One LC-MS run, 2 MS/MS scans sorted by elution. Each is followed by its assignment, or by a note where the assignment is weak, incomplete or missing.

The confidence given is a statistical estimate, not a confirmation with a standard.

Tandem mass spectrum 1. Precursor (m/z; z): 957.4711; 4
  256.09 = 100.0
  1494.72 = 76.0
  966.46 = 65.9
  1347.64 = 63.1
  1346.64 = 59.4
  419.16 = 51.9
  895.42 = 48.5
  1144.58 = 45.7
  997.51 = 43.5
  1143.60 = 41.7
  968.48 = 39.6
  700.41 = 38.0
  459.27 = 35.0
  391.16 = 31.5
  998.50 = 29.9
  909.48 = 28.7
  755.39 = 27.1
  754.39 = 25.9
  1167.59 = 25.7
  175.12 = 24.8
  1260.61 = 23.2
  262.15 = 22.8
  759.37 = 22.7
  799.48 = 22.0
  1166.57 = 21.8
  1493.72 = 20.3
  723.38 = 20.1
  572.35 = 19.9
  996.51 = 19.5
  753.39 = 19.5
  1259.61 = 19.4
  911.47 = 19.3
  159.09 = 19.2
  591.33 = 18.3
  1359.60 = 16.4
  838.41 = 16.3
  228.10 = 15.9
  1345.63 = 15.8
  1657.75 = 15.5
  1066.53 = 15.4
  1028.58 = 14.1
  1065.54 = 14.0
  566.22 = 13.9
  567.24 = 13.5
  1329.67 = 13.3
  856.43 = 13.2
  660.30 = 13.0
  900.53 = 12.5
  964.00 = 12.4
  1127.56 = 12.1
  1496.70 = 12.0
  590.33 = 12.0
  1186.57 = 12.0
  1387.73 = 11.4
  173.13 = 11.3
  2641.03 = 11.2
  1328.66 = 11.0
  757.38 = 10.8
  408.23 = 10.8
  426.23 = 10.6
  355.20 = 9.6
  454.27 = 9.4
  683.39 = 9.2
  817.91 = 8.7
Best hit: not identified

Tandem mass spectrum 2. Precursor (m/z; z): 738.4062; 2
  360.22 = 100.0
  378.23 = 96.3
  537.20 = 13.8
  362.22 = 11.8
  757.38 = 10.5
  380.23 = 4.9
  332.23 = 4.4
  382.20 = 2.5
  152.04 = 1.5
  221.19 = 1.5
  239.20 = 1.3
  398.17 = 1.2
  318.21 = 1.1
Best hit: not identified

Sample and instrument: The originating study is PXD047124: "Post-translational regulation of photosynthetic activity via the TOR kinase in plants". The sample analysed here came from Nicotiana benthamiana. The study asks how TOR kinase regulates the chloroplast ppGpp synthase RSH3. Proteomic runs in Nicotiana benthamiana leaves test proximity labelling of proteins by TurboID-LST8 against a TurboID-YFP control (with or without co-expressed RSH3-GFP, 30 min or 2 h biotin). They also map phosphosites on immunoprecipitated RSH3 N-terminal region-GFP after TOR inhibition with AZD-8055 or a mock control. Agroinfiltrated leaves; biotin-labelled proteins enriched on streptavidin beads, or GFP-fusions immunoprecipitated with anti-GFP nanobody beads; on-bead or S-trap trypsin digestion; C18 nanoLC, Q Exactive Plus positive mode, top-10 DDA. Sample details: material: leaf; treatment: biotin labelling; time: 2 h; extract: streptavidin enrichment of biotinylated proteins. Protease for the digest: trypsin. Note that fragmentation was by HCD.